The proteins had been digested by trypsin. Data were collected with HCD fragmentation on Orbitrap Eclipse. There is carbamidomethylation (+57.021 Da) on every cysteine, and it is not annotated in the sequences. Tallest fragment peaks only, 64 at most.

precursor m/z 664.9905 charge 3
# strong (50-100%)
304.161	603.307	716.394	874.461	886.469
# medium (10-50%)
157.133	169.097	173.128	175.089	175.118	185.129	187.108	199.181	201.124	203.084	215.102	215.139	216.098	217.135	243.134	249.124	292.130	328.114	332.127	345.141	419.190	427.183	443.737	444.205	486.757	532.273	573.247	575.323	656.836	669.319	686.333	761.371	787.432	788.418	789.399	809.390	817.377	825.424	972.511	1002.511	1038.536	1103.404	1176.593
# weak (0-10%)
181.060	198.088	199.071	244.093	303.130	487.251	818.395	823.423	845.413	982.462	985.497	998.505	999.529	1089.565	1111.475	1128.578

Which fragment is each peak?
157.13 -> internal-AL-CO, 175.12 -> y1, 185.13 -> internal-AL, 198.09 -> b2-H2O, 199.07 -> b2-NH3, 215.14 -> internal-EI-CO, 216.10 -> b2, 243.13 -> internal-EI, 244.09 -> internal-NE, 303.13 -> internal-SSQ, 304.16 -> y2, 328.11 -> b3-NH3, 345.14 -> b3, 419.19 -> y3, 427.18 -> b4-NH3, 444.21 -> b4, 532.27 -> y4, 573.25 -> b5, 603.31 -> y5, 669.32 -> b6-NH3, 686.33 -> b6, 716.39 -> y6, 787.43 -> y7, 817.38 -> b7, 874.46 -> y8, 985.50 -> y9-NH3, 1002.51 -> y9, 1089.57 -> y10, 1176.59 -> y11

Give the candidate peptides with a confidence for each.
TNEVEIMSSQSALALDER (confidence 0.99)

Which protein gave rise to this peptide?
Microtubule-associated protein 1B isoform X2 (Map1b, A0A9J7GQS9), residues 1509 to 1526 (shared; other genes: 1).